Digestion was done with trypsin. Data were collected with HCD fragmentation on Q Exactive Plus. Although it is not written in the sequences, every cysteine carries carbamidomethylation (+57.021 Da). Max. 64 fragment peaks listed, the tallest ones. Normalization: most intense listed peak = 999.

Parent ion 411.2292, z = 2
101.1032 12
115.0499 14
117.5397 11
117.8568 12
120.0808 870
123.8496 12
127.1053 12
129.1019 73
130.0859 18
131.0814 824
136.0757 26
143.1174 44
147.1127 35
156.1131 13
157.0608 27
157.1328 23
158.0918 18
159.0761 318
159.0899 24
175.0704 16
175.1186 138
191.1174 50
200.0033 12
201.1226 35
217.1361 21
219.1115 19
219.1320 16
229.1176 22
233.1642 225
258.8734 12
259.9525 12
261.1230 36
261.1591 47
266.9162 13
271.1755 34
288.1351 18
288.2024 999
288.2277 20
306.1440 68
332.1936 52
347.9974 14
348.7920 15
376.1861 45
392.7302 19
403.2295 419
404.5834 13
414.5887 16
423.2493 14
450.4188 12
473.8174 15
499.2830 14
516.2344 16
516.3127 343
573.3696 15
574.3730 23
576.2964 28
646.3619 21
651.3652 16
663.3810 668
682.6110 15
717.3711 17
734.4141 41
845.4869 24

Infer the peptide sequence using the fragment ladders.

The precursor ion (m/z 411.2292, charge 2+) has a neutral mass of 820.444 Da.

y ladder (C-terminus first), start = water + proton (19.018):
y1 175.1186: +156.1008 = R
y2 288.2024: +113.0838 = L/I
y3 403.2295: +115.0271 = D
y4 516.3127: +113.0832 = L/I
y5 663.3810: +147.0683 = F
y6 734.4141: +71.0331 = A
From the last y ion to the whole peptide (MH+): 87.04 = S

b series, read from the N-terminus, starting from a proton (1.007):
b2 159.0761: +158.0688 = maybe A + S, or G + T; order not shown
b3 306.1440: +147.0679 = F

Matched peptide: SAFIDLR. Calculated mass: 820.444 Da. These steps cannot tell L from I.

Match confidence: 0.99
Fragment assignments:
288.2024 y2
120.0808 Imm-F
131.0814 a2
663.3810 y5
403.2295 y3
516.3127 y4
159.0761 b2
233.1642 internal-FI-CO
175.1186 y1
306.1440 b3
332.1936 y5++
191.1174 internal-AF-CO
261.1591 internal-FI
376.1861 internal-FID
734.4141 y6
201.1226 internal-ID-CO
271.1755 y2-NH3
229.1176 internal-ID
219.1115 internal-AF
158.0918 y1-NH3
288.1351 b3-H2O
499.2830 y4-NH3